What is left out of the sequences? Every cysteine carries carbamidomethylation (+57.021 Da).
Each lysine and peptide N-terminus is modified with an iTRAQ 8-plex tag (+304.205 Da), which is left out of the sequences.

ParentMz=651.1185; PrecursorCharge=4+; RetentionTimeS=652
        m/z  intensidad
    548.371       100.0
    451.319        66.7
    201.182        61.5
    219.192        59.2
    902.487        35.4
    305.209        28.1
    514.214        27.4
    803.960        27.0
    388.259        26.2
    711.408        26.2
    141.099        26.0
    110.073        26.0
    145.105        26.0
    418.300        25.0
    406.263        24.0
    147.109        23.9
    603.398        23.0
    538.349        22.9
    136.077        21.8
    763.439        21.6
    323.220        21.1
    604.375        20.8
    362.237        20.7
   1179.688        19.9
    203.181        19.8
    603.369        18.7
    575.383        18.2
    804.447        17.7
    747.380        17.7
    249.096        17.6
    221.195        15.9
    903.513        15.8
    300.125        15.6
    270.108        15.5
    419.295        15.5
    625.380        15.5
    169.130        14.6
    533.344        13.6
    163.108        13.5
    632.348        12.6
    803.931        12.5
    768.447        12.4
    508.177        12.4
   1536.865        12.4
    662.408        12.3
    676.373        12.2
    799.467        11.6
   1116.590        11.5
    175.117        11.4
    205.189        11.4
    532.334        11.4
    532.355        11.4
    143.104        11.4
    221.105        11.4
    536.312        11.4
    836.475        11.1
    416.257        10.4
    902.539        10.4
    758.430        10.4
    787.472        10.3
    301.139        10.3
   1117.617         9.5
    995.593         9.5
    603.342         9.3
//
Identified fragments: 406.263 (b1) | 451.319 (y1) | 538.349 (y2) | 625.380 (y3) | 632.348 (b3) | 711.408 (b7++) | 747.380 (b4) | 803.960 (b9++) | 1179.688 (b5)
Putative peptide: TPEDKLENAPVSSSSK, 0.99
Mods: only the fixed ones
Chemical formula: C91[13C]21H189N28[15N]3O38
Matched intensity: 18%
Bond coverage: 9 of 15
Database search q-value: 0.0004

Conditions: The sample was obtained from Arachis hypogaea. Proteins were digested with trypsin. Data were collected on TripleTOF 5600.